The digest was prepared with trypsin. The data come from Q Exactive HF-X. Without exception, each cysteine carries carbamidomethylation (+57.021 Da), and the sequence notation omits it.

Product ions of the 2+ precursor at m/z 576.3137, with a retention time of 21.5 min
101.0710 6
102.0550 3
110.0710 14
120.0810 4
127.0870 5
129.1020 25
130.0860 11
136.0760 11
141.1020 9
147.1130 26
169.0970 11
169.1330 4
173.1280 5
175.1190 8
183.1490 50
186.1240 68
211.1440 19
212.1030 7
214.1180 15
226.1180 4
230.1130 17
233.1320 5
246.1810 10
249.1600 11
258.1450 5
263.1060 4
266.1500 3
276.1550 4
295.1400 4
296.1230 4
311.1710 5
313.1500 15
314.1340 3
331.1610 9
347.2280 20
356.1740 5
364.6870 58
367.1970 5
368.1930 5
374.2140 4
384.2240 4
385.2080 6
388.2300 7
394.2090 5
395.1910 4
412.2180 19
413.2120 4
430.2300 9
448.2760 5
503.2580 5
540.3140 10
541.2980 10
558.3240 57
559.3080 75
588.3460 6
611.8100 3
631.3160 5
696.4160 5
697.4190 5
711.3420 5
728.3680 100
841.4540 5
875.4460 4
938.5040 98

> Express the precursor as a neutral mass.
M = (m/z − 1.00728) × 2 = 1150.613 Da.

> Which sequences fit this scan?
NVPIPQEQAR [very strong]

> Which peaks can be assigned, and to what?
101.07 Q immonium, 102.06 E immonium, 175.12 y1, 183.15 int(PI-CO), 186.12 a2, 211.14 int(PI), 214.12 b2, 226.12 int(PQ), 311.17 b3, 356.17 y6-NH3(2+), 364.69 y6(2+), 374.21 y3, 503.26 y4, 631.32 y5, 711.34 y6-NH3, 728.37 y6, 841.45 y7, 938.50 y8